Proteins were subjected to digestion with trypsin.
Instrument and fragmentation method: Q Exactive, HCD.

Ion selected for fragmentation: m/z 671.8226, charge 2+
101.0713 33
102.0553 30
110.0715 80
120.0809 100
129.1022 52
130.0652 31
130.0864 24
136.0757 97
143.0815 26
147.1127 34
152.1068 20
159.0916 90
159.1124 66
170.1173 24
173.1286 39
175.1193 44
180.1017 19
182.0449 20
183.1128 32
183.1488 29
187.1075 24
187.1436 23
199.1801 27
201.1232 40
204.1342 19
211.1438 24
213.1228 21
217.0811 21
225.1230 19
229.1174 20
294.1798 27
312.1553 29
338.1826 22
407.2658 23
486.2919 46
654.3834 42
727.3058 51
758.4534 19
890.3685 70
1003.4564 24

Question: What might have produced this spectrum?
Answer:
1) EPLLYMEEYR (prob. 0.95)

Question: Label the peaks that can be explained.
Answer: imm. Y 136.0757; y6 890.3685; y5 727.3058; y1 175.1193; a1 102.0553; y7 1003.4564; y2 338.1826

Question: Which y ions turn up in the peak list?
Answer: y1, y2, y5, y6 and y7.